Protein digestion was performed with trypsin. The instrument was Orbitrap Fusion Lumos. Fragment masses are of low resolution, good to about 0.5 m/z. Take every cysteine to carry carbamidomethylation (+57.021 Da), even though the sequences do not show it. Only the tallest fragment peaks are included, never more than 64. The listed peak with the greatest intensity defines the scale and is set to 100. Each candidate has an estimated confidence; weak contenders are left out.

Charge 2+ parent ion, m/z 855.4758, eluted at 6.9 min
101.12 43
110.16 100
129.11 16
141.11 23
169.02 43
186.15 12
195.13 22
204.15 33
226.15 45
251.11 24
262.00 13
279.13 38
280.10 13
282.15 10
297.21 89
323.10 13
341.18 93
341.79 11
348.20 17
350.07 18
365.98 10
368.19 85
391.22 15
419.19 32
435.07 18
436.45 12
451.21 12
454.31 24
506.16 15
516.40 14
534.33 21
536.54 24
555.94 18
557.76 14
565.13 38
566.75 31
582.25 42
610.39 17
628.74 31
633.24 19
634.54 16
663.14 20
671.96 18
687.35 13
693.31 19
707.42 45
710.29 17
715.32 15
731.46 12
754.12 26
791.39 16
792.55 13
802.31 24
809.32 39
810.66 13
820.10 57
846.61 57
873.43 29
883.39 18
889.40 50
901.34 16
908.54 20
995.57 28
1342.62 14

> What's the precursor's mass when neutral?
The expression (m/z − 1.00728) × 2 evaluates to 1708.937 Da.

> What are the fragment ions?
204.15 (y2) | 341.18 (y3) | 454.31 (y4) | 582.25 (y5) | 710.29 (y6) | 809.32 (y7) | 908.54 (y8) | 995.57 (y9) | 566.75 (y10(2+)) | 1342.62 (y12) | 671.96 (y12(2+)) | 707.42 (y13(2+)) | 820.10 (y15(2+)) | 169.02 (b2) | 297.21 (b3) | 368.19 (b4) | 715.32 (b7) | 802.31 (b8) | 901.34 (b9) | 451.21 (b9(2+)) | 628.74 (b12(2+)) | 754.12 (b14(2+)) | 129.11 (y1-H2O) | 186.15 (y2-H2O) | 323.10 (y3-H2O) | 693.31 (y6-NH3) | 791.39 (y7-H2O) | 279.13 (b3-H2O) | 883.39 (b9-H2O) | 141.11 (a2) | 687.35 (a7) | 846.61 (prec-H2O(2+)) | 110.16 (imm. H)

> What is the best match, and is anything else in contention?
* APQAPLHSVVQQLHGK | secure